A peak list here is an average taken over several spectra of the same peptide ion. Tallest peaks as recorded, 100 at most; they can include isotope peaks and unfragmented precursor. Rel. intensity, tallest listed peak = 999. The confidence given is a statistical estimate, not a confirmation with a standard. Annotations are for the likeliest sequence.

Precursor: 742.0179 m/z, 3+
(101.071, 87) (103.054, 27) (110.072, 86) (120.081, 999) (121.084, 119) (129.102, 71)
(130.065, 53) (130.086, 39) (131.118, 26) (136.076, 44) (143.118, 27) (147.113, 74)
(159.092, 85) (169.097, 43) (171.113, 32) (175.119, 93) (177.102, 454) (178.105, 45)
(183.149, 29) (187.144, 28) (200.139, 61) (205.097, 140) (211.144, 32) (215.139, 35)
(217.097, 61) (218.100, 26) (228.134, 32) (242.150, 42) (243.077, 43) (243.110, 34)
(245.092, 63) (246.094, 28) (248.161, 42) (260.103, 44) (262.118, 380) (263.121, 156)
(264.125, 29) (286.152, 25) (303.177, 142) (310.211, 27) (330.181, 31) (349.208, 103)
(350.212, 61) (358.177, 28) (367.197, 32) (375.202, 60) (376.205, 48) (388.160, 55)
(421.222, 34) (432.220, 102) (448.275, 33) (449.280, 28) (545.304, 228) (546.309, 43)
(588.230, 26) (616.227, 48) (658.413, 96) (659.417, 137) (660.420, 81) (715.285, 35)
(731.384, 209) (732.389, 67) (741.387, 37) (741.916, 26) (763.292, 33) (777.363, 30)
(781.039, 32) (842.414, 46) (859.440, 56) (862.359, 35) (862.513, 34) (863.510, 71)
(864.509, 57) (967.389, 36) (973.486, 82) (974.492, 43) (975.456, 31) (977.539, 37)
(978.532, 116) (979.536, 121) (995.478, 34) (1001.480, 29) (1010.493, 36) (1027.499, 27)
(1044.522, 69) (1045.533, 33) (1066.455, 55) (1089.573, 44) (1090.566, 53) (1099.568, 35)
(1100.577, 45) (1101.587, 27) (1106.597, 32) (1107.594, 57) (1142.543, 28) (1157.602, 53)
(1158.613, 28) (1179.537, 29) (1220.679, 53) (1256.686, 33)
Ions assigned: [(101.071, "immonium Q"), (110.072, "immonium H"), (120.081, "immonium F"), (121.084, "immonium F isotope"), (159.092, "immonium W"), (175.119, "y1"), (177.102, "a2"), (178.105, "a2 isotope"), (205.097, "b2"), (243.110, "int NQ"), (286.152, "y2-17"), (303.177, "y2"), (421.222, "y6-18^2+"), (432.220, "y3"), (545.304, "y4"), (546.309, "y4 isotope"), (731.384, "y5"), (732.389, "y5 isotope"), (842.414, "y6-17"), (859.440, "y6"), (973.486, "y7"), (974.492, "y7 isotope"), (1001.480, "y16-18^2+"), (1027.499, "y8-17"), (1044.522, "y8"), (1045.533, "y8 isotope"), (1157.602, "y9"), (1158.613, "y9 isotope"), (1256.686, "y10")]
Ranking:
- GFFGC[Carbamidomethyl]N[Deamidated]HFVLANQWLEQR (prob. 98%)
Mods: carbamidomethylation on C5 and deamidation on N6 | Calculated mass: 2223.0320 Da | Share of listed intensity explained: 48% | Bond coverage: 11 of 17 | Source protein: Uracil-DNA glycosylase (ung, P12295) | Protein's organism: Escherichia coli

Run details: The material is from Escherichia coli. Fragmentation technique: HCD.